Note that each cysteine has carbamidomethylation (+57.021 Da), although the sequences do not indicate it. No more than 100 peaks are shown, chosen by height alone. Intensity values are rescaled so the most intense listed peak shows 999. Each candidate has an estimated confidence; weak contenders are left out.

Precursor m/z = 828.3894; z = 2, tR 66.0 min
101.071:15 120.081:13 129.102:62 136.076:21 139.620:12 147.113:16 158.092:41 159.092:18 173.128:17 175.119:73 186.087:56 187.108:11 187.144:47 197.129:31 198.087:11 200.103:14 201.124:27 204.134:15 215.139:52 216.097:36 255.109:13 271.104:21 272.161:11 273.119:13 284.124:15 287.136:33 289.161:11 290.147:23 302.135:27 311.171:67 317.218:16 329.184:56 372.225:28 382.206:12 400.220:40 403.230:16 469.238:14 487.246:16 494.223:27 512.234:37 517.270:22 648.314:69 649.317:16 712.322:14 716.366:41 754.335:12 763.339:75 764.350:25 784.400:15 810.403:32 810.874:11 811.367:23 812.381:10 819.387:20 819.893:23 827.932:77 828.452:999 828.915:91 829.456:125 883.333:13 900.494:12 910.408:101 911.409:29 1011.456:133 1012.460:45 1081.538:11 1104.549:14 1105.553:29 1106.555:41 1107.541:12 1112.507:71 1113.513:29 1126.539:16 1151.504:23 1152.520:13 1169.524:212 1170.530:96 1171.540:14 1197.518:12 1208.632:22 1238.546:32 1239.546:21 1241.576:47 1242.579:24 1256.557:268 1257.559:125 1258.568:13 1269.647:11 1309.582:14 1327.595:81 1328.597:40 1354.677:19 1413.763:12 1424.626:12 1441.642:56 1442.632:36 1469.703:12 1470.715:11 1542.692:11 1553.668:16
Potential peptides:
#1 LTNASGTTFDMNIDR 0.99
Theoretical neutral mass: 1654.7621 Da
Precursor mass error: +1.3 ppm
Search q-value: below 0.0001
Protein: Uncharacterized protein (DWX27_16305, A0AAQ0RS18)
Protein positions: 161-175
Species: Bacteroides intestinalis
Measured neutral mass: 1654.764 Da
Residues whose order the peaks leave open: none
Peak identities:
m/z 120.081: immonium F
m/z 158.092: y1-NH3
m/z 175.119: y1
m/z 186.087: int. NA
m/z 187.144: a2
m/z 197.129: b2-H2O
m/z 198.087: int. TN-H2O
m/z 215.139: b2
m/z 216.097: int. TN
m/z 273.119: y2-NH3
m/z 287.136: int. TNA
m/z 290.147: y2
m/z 311.171: b3-H2O
m/z 329.184: b3
m/z 372.225: a4
m/z 382.206: b4-H2O
m/z 400.220: b4
m/z 403.230: y3
m/z 469.238: b5-H2O
m/z 487.246: b5
m/z 517.270: y4
m/z 648.314: y5
m/z 649.317: y5 isotope
m/z 712.322: y13-H2O++
m/z 763.339: y6
m/z 819.387: parent-H2O++
m/z 819.893: parent-H2O++ isotope
m/z 910.408: y7
m/z 911.409: y7 isotope
m/z 1011.456: y8
m/z 1012.460: y8 isotope
m/z 1112.507: y9
m/z 1113.513: y9 isotope
m/z 1151.504: y10-H2O
m/z 1169.524: y10
m/z 1170.530: y10 isotope
m/z 1171.540: y10 2nd isotope
m/z 1238.546: y11-H2O
m/z 1239.546: y11-H2O isotope
m/z 1256.557: y11
m/z 1257.559: y11 isotope
m/z 1258.568: y11 2nd isotope
m/z 1309.582: y12-H2O
m/z 1327.595: y12
m/z 1328.597: y12 isotope
m/z 1424.626: y13-NH3
m/z 1441.642: y13
m/z 1542.692: y14

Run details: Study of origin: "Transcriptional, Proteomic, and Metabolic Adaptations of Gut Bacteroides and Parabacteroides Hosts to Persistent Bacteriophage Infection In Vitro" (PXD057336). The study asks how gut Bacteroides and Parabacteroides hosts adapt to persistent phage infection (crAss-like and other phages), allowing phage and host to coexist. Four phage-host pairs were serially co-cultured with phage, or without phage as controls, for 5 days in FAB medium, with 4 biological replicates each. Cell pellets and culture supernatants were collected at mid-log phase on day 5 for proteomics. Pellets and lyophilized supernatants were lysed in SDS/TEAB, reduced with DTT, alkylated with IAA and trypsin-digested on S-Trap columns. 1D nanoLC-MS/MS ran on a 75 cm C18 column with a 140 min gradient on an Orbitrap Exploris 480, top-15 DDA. The digestion used trypsin. Peptides were fragmented with HCD and the spectra were recorded on Orbitrap Exploris 480.